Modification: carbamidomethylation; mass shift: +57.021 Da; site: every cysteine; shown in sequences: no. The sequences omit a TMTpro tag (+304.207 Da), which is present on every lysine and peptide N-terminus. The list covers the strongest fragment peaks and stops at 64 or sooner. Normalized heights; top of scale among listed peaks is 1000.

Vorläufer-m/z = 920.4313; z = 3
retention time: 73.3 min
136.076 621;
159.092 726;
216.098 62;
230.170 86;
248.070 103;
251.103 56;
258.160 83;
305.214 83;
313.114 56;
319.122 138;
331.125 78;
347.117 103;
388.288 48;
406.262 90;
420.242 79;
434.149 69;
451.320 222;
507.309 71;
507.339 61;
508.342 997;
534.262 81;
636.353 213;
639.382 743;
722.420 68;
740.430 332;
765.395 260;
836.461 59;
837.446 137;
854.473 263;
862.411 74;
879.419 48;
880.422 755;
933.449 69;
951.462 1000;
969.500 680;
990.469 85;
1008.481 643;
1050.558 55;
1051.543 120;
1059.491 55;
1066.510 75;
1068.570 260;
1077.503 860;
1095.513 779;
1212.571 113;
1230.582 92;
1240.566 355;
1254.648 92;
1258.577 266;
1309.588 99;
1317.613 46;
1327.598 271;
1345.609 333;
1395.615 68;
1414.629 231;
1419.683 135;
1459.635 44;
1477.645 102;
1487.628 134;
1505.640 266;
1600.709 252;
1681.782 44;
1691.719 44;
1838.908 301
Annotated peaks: 136.08 imm Y, 159.09 imm W, 216.10 internal NT, 248.07 internal SC, 251.10 internal SY, 305.21 intact tag, 313.11 internal DNT-H2O, 319.12 internal CW-CO, 331.13 internal DNT, 347.12 internal CW, 406.26 b1, 434.15 internal SCW, 451.32 y1, 507.31 b2, 508.34 y2, 636.35 b3, 639.38 y3, 722.42 y4-H2O, 740.43 y4, 765.40 b4, 836.46 y5-H2O, 837.45 y5-NH3, 854.47 y5, 862.41 b5-H2O, 880.42 b5, 933.45 b6-H2O, 951.46 b6, 969.50 y6, 990.47 b7-H2O, 1008.48 b7, 1050.56 y7-H2O, 1051.54 y7-NH3, 1068.57 y7, 1077.50 b8-H2O, 1095.51 b8, 1230.58 a9, 1240.57 b9-H2O, 1254.65 y8, 1258.58 b9, 1317.61 a10, 1327.60 b10-H2O, 1345.61 b10, 1477.65 a11, 1487.63 b11-H2O, 1505.64 b11, 1691.72 b12
Likeliest peptide: TTEEDAGSYSCWVDNTMGK
Reliability: 0.99
Modified residues: only the fixed ones | Theoretical neutral mass: 2758.2711 Da | Error: +0.3 ppm | Measured neutral mass: 2758.272 Da | Order not shown by the fragments: none

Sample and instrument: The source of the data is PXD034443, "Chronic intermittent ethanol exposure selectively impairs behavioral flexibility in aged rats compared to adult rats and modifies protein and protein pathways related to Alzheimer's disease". Origin (species): Rattus norvegicus. Young adult (8 weeks) and aged (70 weeks) rats received ethanol or water by gavage every other day ten times, then were tested for spatial memory and behavioral flexibility. Hippocampal proteomes and phosphoproteomes were compared between ethanol- and water-treated rats within each age group using TMTpro multiplexing, with one plex per age group fractionated into many runs. Sample details: material: hippocampus; time: young adult (8 weeks old at start); tmt mix: ethanol gavage and water gavage rats; fraction: 17. Digestion protease: trypsin. Measured on Q Exactive HF.